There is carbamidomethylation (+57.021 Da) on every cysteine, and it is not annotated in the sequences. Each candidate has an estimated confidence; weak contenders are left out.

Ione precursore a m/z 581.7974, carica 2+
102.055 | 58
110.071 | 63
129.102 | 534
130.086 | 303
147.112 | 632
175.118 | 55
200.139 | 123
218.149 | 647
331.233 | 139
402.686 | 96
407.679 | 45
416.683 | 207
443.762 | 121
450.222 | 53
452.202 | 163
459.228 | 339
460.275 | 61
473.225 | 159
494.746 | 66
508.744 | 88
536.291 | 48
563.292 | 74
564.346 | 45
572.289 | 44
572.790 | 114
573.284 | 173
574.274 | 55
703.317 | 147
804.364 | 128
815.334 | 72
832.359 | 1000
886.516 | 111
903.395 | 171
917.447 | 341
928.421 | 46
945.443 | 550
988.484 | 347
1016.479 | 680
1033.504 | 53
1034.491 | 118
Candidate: RKCEEEIAK
Estimated confidence: near certain
Modified residues: only the fixed ones
Molecular formula: C47H83N15O17S
Theoretical neutral mass: 1161.5812 Da
Precursor error: -0.8 ppm
Matched intensity: 81%
Protein match: Kinesin-1 heavy chain (KIF5B, P33176)
Protein positions: 419-427
Species: Homo sapiens
Precursor neutral mass: 1161.580 Da
Order not fixed by the main ion series: R1-E4
Fragment matches:
y1+: 147.112
y2+: 218.149
y3+: 331.233
y4+: 460.275
b4+: 574.274
b5+: 703.317
b6+: 832.359
b6++: 416.683
b7+: 945.443
b7++: 473.225
b8+: 1016.479
b8++: 508.744
y1-H2O+: 129.102
y1-NH3+: 130.086
y2-H2O+: 200.139
y5-NH3+: 572.289
b6-NH3+: 815.334
b6-H2O++: 407.679
b7-NH3+: 928.421
a6+: 804.364
a7+: 917.447
a8+: 988.484
precursor-H2O++: 572.790
precursor-NH3++: 573.284
imm(E): 102.055

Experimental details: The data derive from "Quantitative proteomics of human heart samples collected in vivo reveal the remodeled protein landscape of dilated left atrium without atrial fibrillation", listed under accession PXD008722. Sample: Homo sapiens. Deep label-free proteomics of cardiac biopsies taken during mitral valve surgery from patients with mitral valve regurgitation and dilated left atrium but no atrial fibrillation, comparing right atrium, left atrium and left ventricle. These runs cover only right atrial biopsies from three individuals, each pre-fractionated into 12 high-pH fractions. Sample conditions: material: right atrium biopsy; clinical group: mitral valve regurgitation; fraction: 3. The sample was digested using trypsin. Peptides were fragmented with HCD and the spectra were recorded on Q Exactive.